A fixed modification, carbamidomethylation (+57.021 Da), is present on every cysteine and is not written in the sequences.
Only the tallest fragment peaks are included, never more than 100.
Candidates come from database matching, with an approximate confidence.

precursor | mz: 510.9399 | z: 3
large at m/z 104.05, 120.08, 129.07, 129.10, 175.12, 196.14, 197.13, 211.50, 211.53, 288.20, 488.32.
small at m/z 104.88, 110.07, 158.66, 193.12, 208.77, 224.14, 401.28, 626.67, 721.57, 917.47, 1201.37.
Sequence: QLSERPSNMSLLR
Chance of being right: 0.90
Runners-up: none found
PTMs: none; Molecular formula: C63H111N21O21S; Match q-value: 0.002; From protein: Acyl-CoA-binding protein (H16_A2119, Q0K9V3); Position in protein: 17-29; Neutral mass: 1529.798 Da; Residues the ladder does not order: Q1-M9
Peak assignments:
Imm-M 104.05
y1+ 175.12
b2-H2O+ 224.14
y2+ 288.20
y3+ 401.28
y4+ 488.32

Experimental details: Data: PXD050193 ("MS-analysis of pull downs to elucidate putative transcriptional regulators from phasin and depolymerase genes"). Biological source: Cupriavidus necator H16. Experimental condition: strain: Re2058/pCB113 (derived from H16); material: promoter pull-down eluate from crude protein extract; medium: mineral salts medium with canola oil and urea; treatment: promoter DNA pull-down. Proteins were cut into peptides with trypsin. Source instrument: Q Exactive HF. The peak lists were processed by MaxQuant, which moves fragments of known charge to their 1+ m/z.